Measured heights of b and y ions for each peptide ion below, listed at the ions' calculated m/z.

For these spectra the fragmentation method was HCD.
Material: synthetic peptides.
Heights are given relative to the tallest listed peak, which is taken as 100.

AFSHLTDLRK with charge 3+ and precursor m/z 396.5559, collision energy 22
208.653, 14 y3 2+
219.113, 8 b2
416.298, 8 y3
441.761, 11 y7 2+
443.204, 1 b4
485.277, 100 y8 2+
531.325, 3 y4
558.812, 48 y9 2+
632.373, 6 y5
745.457, 6 y6
772.362, 3 b7

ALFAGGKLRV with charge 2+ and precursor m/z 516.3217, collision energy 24
185.128, 22 b2
332.197, 22 b3
350.727, 11 y7 2+
424.261, 100 y8 2+
480.803, 11 y9 2+
629.409, 44 y6
700.446, 33 y7
847.515, 33 y8

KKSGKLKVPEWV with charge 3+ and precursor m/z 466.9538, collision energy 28
118.086, 51 y1
129.102, 21 b2 2+
257.197, 6 b2
265.176, 2 b5 2+
304.166, 20 y2
321.719, 2 b6 2+
385.766, 2 b7 2+
401.251, 1 b4
435.300, 9 b8 2+
483.827, 4 b9 2+
499.805, 1 y8 2+
529.346, 3 b5
530.261, 4 y4
548.348, 94 b10 2+
571.832, 2 y10 2+
629.329, 1 y5
635.880, 7 y11 2+
641.388, 100 b11 2+
757.424, 2 y6
869.593, 4 b8

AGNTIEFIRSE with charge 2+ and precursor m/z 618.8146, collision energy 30
129.066, 4 b2
148.060, 1 y1
235.092, 4 y2
243.109, 11 b3
344.156, 19 b4
391.194, 21 y3
457.241, 4 b5
504.278, 15 y4
651.346, 37 y5
780.389, 100 y6
893.473, 38 y7
994.520, 14 y8
1002.537, 2 b9

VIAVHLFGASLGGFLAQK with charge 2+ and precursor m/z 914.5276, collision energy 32
147.113, 21 y1
213.160, 41 b2
275.171, 26 y2
284.197, 100 b3
346.208, 45 y3
383.265, 15 b4
459.293, 27 y4
520.324, 82 b5
611.851, 4 b13 2+
633.408, 79 b6
663.382, 13 y6
685.385, 5 b14 2+
720.404, 37 y7
723.399, 45 y14 2+
772.933, 5 y15 2+
780.477, 24 b7
808.451, 10 y16 2+
833.488, 17 y8
837.498, 10 b8
908.535, 18 b9
920.520, 23 y9
991.557, 18 y10
995.567, 13 b10
1048.579, 63 y11
1195.647, 87 y12
1222.694, 13 b13
1308.731, 40 y13
1369.763, 5 b14
1445.790, 27 y14

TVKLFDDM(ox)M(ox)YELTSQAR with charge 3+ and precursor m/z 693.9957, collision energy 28
175.119, 10 y1
201.123, 16 b2
246.156, 7 y2
329.218, 3 b3
374.215, 10 y3
442.302, 11 b4
461.247, 38 y4
483.734, 18 b8 2+
484.246, 7 y8 2+
557.251, 13 b9 2+
557.763, 11 y9 2+
562.294, 77 y5
589.371, 8 b5
638.783, 3 b10 2+
675.378, 100 y6
703.304, 11 b11 2+
704.398, 8 b6
804.421, 66 y7
819.425, 12 b7
940.432, 17 y15 2+
966.460, 15 b8
967.484, 45 y8
1113.495, 12 b9
1114.520, 8 y9

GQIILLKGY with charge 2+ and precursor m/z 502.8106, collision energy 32
182.081, 6 y1
186.087, 100 b2
239.103, 4 y2
299.171, 27 b3
367.198, 48 y3
412.255, 5 b4
480.282, 24 y4
593.366, 29 y5
706.450, 29 y6
819.534, 12 y7

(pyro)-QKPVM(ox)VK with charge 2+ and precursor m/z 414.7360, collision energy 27
147.113, 16 y1
240.134, 84 b2
246.181, 9 y2
295.173, 25 y5 2+
337.187, 4 b3
393.217, 20 y3
436.255, 8 b4
492.285, 10 y4
583.291, 4 b5
589.338, 100 y5
682.359, 7 b6

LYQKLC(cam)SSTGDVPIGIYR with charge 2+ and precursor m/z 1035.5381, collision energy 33
175.119, 42 y1
277.155, 26 b2
338.182, 21 y2
405.213, 28 b3
451.266, 26 y3
508.288, 26 y4
533.308, 14 b4
621.372, 5 y5
646.392, 37 b5
718.425, 88 y6
806.423, 9 b6
817.493, 100 y7
833.435, 26 y15 2+
897.464, 7 y16 2+
932.520, 7 y8
978.996, 2 y17 2+
989.541, 26 y9
1090.589, 26 y10
1177.621, 30 y11
1253.583, 5 b11
1264.653, 49 y12
1352.651, 5 b12
1424.684, 81 y13
1537.768, 53 y14
1665.863, 14 y15

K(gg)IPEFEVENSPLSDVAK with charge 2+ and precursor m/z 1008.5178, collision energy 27
147.113, 2 y1
218.150, 4 y2
317.218, 2 y3
356.229, 55 b2
432.245, 2 y4
519.277, 3 y5
582.325, 3 b4
717.859, 1 y13 2+
729.414, 18 y7
816.446, 10 y8
830.907, 85 y15 2+
858.436, 3 b6
887.449, 5 y16 2+
930.489, 13 y9
957.504, 4 b7
1059.532, 20 y10
1086.547, 3 b8
1158.600, 15 y11
1200.589, 2 b9
1287.643, 13 y12
1434.711, 14 y13
1563.754, 2 y14
1660.807, 100 y15